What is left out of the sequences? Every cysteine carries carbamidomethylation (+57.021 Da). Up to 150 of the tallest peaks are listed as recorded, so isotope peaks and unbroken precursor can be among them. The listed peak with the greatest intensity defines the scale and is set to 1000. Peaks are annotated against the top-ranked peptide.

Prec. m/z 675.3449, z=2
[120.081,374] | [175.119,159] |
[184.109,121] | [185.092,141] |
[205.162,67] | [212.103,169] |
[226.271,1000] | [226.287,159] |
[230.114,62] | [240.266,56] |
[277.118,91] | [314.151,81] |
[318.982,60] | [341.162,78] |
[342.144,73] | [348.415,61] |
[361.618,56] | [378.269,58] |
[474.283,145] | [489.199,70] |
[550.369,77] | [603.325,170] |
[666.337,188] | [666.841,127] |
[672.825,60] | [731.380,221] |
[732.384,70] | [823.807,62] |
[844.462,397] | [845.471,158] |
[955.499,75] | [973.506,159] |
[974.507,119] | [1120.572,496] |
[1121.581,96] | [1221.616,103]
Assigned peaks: [(120.081, "immonium F"), (175.119, "y1"), (212.103, "b2-H2O"), (230.114, "b2"), (277.118, "internal-FE"), (474.283, "y3"), (489.199, "b4-NH3"), (603.325, "y4"), (666.337, "parent-H2O++"), (666.841, "parent-H2O++ M+1"), (731.380, "y5"), (732.384, "y5 M+1"), (844.462, "y6"), (845.471, "y6 M+1"), (955.499, "y7-H2O"), (973.506, "y7"), (974.507, "y7 M+1"), (1120.572, "y8"), (1121.581, "y8 M+1"), (1221.616, "y9")]
Candidates:
1) QTFELQEWLR 0.99
Modifications: none
Formula: C62H92N16O18
Backbone bonds with an ion: 8 of 9
Organism: Chlamydomonas reinhardtii
Observed mass: 1348.675 Da
Stretches of unproven order: W8-L9

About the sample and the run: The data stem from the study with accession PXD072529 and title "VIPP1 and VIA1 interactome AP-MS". Species listed for the study: Synechocystis sp. PCC 6803 and Chlamydomonas reinhardtii. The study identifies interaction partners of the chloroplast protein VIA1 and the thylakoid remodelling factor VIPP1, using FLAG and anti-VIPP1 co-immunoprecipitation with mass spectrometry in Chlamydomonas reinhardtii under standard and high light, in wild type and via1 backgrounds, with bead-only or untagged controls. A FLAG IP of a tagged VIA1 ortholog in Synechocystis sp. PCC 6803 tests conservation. Recorded for this sample: extract: co-immunoprecipitation eluate, in-gel trypsin digest. Digestion of the proteins employed trypsin. Tandem mass spectra were obtained by HCD.